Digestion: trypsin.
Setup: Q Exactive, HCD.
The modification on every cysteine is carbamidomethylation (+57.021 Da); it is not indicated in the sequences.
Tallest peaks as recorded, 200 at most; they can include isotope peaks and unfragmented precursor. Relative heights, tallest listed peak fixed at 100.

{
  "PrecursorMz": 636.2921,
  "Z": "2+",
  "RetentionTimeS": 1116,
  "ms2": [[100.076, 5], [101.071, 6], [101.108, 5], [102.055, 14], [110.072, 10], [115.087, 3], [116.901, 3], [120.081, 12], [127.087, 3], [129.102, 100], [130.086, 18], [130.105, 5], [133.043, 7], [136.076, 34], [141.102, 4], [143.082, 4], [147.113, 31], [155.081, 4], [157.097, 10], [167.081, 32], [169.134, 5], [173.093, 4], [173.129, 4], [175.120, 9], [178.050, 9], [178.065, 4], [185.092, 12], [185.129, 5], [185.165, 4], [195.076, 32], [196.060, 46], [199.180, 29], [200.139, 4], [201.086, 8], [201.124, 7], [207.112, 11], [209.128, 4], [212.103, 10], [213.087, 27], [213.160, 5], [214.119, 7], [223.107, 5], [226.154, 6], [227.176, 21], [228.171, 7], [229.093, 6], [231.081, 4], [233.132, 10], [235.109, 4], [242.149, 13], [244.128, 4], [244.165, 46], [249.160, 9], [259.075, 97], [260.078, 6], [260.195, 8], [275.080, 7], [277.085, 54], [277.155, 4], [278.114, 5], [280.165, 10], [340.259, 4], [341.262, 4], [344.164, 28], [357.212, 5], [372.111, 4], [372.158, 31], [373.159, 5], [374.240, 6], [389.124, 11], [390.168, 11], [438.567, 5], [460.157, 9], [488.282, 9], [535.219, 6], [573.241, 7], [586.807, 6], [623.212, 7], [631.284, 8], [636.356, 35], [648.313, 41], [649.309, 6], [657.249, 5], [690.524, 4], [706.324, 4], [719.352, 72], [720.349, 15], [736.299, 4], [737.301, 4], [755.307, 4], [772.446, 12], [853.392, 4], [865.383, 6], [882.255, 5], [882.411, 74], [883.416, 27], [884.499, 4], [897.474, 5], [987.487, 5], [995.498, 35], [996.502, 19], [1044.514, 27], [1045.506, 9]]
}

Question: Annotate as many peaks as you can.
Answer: 147.113 [y1 +K] | 260.195 [y2 +I] | 374.240 [y3 +N] | 488.282 [y4 +N] | 648.313 [y5 +C] | 719.352 [y6 +A] | 882.411 [y7 +Y] | 995.498 [y8 +I] | 277.085 [b2 +EM[Oxidation]] | 390.168 [b3 +I] | 129.102 [y1-H2O] | 130.086 [y1-NH3] | 357.212 [y3-NH3] | 631.284 [y5-NH3] | 865.383 [y7-NH3] | 213.087 [b2-CH4SO] | 259.075 [b2-H2O] | 372.158 [b3-H2O] | 535.219 [b4-H2O] | 102.055 [a1] | 207.112 [internal YA-CO] | 229.093 [internal NN] | 235.109 [internal YA] | 249.160 [internal IY-CO] | 275.080 [internal CN] | 277.155 [internal IY] | 389.124 [internal CNN] | 101.108 [imm K] | 133.043 [imm C(cam)] | 136.076 [imm Y] | 130.105 [y1-H2O isotope] | 260.078 [b2-H2O isotope] | 373.159 [b3-H2O isotope] | 883.416 [y7 isotope] | 996.502 [y8 isotope]

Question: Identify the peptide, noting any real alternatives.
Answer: EM[Oxidation]IYACNNIK (99%)

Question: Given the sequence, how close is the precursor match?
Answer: The theoretical value, m/z 636.2916, yields a relative error of +0.8 ppm.

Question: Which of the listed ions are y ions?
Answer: y1, y2, y3, y4, y5, y6, y7 and y8.

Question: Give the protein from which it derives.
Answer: short-chain-enoyl-CoA hydratase (crt, E6MHW1, Pseudoramibacter alactolyticus), residues 157 to 166.